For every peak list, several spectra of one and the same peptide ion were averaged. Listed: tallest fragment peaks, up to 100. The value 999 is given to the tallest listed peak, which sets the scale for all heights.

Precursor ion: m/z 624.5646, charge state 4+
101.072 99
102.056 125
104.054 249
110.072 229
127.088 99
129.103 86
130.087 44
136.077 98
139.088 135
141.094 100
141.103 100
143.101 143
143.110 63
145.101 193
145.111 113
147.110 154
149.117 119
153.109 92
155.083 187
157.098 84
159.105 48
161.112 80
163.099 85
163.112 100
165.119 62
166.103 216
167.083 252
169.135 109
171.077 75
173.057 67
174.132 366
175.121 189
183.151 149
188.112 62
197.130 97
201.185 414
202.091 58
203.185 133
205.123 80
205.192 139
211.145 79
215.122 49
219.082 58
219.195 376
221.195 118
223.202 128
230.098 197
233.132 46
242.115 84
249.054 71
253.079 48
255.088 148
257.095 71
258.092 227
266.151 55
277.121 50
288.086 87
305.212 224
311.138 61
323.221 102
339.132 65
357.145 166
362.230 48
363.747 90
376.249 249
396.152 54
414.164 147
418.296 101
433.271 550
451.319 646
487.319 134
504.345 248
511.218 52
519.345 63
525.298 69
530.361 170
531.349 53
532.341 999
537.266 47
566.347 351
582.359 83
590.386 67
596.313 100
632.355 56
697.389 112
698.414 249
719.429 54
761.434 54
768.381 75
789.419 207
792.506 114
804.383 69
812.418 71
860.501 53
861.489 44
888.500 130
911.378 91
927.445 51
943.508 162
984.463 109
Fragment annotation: 451.319 = y1 +K(+304.21), 566.347 = y2 +D, 697.389 = y3 +M, 812.418 = y4 +D, 927.445 = y5 +D, 984.463 = y6 +G, 804.383 = y13²⁺, 376.249 = b1 +(+304.21)-A, 433.271 = b2 +G, 532.341 = b3 +V, 789.419 = b5 +PC(+57.02), 888.500 = b6 +V, 504.345 = a3, 761.434 = a5, 860.501 = a6, 242.115 = internal-PGS, 288.086 = internal-GDD, 357.145 = internal-PGSD, 414.164 = internal-PGSDG, 511.218 = internal-PGSDGP, 104.054 = imm(M), 305.212 = intact tag
Peptide: (+304.21)-AGVPC(+57.02)VPGSDGPLGDDMDK(+304.21) (prob. 0.99)
PTMs: an iTRAQ 8-plex tag on the N-terminus, carbamidomethylation on C5 and an iTRAQ 8-plex tag on K19; Calculated monoisotopic mass: 2494.2293 Da; Source protein: Biotin carboxylase (accC, P24182); Residues: 126-144; Residues whose order the peaks leave open: P4-C5, P7-L13

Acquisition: Taxonomy: Escherichia coli. Fragmentation technique: HCD.